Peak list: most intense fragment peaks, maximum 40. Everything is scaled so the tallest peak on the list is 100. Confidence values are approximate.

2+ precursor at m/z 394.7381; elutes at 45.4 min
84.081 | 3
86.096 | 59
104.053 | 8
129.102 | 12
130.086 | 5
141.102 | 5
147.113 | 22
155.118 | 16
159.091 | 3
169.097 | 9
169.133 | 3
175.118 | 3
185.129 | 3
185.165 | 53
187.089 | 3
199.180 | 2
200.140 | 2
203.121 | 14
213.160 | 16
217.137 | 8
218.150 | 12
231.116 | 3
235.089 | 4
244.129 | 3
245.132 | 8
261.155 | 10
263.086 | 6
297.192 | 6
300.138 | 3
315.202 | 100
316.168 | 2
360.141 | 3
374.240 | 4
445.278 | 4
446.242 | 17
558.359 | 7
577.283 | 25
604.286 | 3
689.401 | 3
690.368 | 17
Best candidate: VMLAINK
Estimated confidence: 0.99
Modified residues: none; Precursor error: -1.2 ppm; Intensity explained: 32%; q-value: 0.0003; Protein match: GTPase Der (der, Q1LLJ5); Position in protein: 114-120; Species: Cupriavidus metallidurans; Precursor neutral mass: 787.462 Da
Assignments: L/I immonium (86.096); y(1) (147.113); a(2) (203.121); y(1)-H2O (129.102); y(2) (261.155); M immonium (104.053); y(5) (558.359); y(1)-NH3 (130.086); y(4) (445.278); y(3) (374.240); b(2) (231.116); K-NH3 immonium (84.081); y(2)-NH3 (244.129); y(6) (689.401); int. MLA (316.168)
Another precursor seems to contribute: VLMMPAK [z=2] - b(2) (213.160); y(2) (218.150); y(3) (315.202); y(4) (446.242); y(5) (577.283); y(6) (690.368)

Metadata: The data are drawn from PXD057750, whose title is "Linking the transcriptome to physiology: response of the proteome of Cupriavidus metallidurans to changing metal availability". Species of origin: Cupriavidus metallidurans CH34. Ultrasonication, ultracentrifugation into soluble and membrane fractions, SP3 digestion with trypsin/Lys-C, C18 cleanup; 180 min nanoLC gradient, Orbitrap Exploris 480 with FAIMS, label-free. Recorded for this sample: medium: Tris-buffered mineral salt medium with sodium gluconate. Enzymatic digestion was performed using trypsin. For these measurements the instrument was Orbitrap Exploris 480 and fragmentation was done by HCD.